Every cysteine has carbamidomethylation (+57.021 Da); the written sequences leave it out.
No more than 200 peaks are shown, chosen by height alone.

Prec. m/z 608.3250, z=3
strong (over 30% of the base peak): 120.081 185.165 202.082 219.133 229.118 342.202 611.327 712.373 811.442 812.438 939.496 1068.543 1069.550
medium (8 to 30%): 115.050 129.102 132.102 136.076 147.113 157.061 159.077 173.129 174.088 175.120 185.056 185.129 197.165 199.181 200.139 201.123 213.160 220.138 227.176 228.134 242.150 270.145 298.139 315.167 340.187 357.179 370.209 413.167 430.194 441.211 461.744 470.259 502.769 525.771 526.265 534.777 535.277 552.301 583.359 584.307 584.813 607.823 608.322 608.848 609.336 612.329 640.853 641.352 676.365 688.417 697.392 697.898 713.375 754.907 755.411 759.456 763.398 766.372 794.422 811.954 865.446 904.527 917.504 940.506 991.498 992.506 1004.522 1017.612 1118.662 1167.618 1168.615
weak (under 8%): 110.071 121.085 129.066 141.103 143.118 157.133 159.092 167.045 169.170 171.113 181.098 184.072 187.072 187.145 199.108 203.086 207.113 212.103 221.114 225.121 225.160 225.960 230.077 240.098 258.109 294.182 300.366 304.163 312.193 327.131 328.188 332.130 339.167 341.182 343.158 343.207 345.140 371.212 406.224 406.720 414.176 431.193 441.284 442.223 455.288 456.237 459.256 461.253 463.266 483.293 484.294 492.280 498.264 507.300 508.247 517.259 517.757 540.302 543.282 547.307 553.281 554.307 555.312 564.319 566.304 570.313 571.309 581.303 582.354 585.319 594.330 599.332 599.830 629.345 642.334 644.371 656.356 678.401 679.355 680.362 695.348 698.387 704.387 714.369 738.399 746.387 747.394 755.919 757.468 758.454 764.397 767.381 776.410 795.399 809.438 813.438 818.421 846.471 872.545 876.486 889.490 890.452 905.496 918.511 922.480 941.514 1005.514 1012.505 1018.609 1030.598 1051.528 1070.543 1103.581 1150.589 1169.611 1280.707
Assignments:
175.120,y1
304.163,y2
221.114,y3++
554.307,y4
611.327,y5
712.373,y6
811.442,y7
406.224,y7++
939.496,y8
470.259,y8++
1068.543,y9
534.777,y9++
1167.618,y10
584.307,y10++
1280.707,y11
640.853,y11++
697.392,y12++
754.907,y13++
202.082,b2
315.167,b3
430.194,b4
543.282,b5
656.356,b6
695.348,y6-NH3
794.422,y7-NH3
922.480,y8-NH3
461.253,y8-H2O++
461.744,y8-NH3++
1051.528,y9-NH3
525.771,y9-H2O++
526.265,y9-NH3++
1150.589,y10-NH3
746.387,y13-NH3++
184.072,b2-H2O
185.056,b2-NH3
298.139,b3-NH3
413.167,b4-NH3
738.399,b7-NH3
174.088,a2
143.118,internal-GI-CO
159.077,internal-TG
171.113,internal-GI
173.129,internal-VT-CO
185.165,internal-LV-CO
199.181,internal-LL-CO
200.139,internal-NL-CO
201.123,internal-VT
213.160,internal-LV
227.176,internal-LL
228.134,internal-NL
229.118,internal-LD
240.098,internal-EQ-H2O
258.109,internal-EQ
339.167,internal-VEQ-H2O
342.202,internal-LDL
357.179,internal-VEQ
455.288,internal-LDLL
110.071,imm H
203.086,b2 iso1
343.207,internal-LDL iso1
431.193,b4 iso1
535.277,y9++ iso1
555.312,y4 iso1
584.813,y10++ iso1
585.319,y10++ iso2
612.329,y5 iso1
641.352,y11++ iso1
697.898,y12++ iso1
713.375,y6 iso1
755.411,y13++ iso1
755.919,y13++ iso2
940.506,y8 iso1
941.514,y8 iso2
1069.550,y9 iso1
1168.615,y10 iso1
1169.611,y10 iso2
Putative peptide: SNLDLLVEQVTGIHER
Assignment confidence: very strong, 99%
Calculated monoisotopic mass: 1821.9585 Da
Bonds covered: 14 of 15
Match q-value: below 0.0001
Stretches of unproven order: S1-N2

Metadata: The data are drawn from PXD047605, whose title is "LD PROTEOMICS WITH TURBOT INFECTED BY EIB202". The sample comes from Scophthalmus maximus. Sample conditions: material: liver lipid droplets; time: 48 hours post-injection; treatment: PBS injection (control). The peptides come from proteins digested with trypsin. Acquisition: HCD on Q Exactive HF.